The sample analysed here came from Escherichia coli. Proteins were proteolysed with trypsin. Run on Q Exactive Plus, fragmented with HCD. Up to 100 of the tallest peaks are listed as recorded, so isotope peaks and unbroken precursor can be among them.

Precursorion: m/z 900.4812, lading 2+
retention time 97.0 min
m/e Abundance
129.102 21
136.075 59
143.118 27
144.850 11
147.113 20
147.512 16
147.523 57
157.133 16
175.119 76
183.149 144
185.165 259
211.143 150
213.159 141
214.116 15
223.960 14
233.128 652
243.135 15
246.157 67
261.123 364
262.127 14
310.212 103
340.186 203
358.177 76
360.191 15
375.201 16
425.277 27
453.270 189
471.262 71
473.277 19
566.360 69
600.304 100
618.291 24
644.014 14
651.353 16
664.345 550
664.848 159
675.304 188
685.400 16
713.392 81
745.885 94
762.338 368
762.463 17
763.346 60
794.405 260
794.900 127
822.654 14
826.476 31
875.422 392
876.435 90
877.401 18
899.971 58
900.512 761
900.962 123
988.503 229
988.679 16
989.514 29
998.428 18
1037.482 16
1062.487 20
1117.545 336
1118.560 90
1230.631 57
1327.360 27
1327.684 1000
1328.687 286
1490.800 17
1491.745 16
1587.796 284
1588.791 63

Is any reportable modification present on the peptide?
No, none to report.

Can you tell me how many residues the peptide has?
Length: 16 residues.

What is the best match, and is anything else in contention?
VIPYPIEIISGNEEAR
Posterior probability: 99%

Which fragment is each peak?
Y immonium 136.075, y1 175.119, internal-IP-CO 183.149, a2 185.165, internal-IP 211.143, b2 213.159, internal-PY-CO 233.128, internal-IE 243.135, y2 246.157, internal-PY 261.123, internal-PY 13C 262.127, b3 310.212, internal-PIE 340.186, y3-NH3 358.177, y3 375.201, internal-PIEI 453.270, internal-IPYP 471.262, b4 473.277, internal-PYPIE 600.304, y5 618.291, y12 2+ 664.345, y12 2+ 13C 664.848, y6 675.304, y13 2+ 745.885, y7 762.338, y7 13C 763.346, y14 2+ 794.405, y14 2+ 13C 794.900, y8 875.422, y9 988.503, y9 13C 989.514, y10 1117.545, y11 1230.631, y12 1327.684, y12 13C 1328.687, y14 1587.796, y14 13C 1588.791

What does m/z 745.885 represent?
The identity of the m/z 745.885 peak is y13 2+: the last 13 residues (YPIEIISGNEEAR), charge 2+.

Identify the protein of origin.
Exopolyphosphatase (ppx, P0AFL8), residues 108 to 123.

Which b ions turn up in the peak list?
b2, b3 and b4.